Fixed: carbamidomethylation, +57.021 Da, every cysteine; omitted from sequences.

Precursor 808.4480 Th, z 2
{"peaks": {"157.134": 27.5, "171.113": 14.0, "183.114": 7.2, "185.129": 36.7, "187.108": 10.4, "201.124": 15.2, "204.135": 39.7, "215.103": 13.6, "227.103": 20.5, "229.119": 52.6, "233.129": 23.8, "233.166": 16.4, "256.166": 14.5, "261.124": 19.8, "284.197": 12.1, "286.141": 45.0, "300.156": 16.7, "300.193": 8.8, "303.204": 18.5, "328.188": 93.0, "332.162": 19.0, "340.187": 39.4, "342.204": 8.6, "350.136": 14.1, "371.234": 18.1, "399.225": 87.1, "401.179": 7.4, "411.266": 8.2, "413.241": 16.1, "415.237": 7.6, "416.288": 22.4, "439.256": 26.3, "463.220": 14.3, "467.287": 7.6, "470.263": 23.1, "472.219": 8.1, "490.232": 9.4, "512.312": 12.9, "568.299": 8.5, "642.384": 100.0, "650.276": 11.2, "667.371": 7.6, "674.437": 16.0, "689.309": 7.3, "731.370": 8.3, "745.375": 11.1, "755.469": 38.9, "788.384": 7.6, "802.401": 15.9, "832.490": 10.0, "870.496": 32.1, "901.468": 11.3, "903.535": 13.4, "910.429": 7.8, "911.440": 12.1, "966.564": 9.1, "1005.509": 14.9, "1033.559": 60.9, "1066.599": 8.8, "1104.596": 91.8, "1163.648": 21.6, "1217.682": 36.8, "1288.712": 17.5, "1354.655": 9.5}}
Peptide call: LDVAIAYDLPELVGK
Confidence: 90%
Mass error: -3.4 ppm | Bonds covered: 11 of 14 | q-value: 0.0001 | Neutral mass: 1614.881 Da
Peak assignments: 157.134: AI-CO internal, 171.113: VA internal, 185.129: AI internal, 187.108: y2-NH3, 201.124: a2, 204.135: y2, 215.103: DV internal, 227.103: PE internal, 229.119: b2, 256.166: AIA internal, 284.197: VAI internal, 286.141: DVA internal, 300.193: a3, 303.204: y3, 328.188: b3, 340.187: LPE internal, 342.204: ELV internal, 350.136: AYD internal, 399.225: b4, 416.288: y4, 439.256: PELV internal, 463.220: IAYD internal, 512.312: b5, 642.384: y6, 755.469: y7, 870.496: y8, 1033.559: y9, 1104.596: y10, 1217.682: y11, 1288.712: y12

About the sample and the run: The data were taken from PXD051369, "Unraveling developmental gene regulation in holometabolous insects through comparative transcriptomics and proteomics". The sample material stems from Bombyx mori. The digest was prepared with trypsin. Acquired on Orbitrap Exploris 480 with HCD.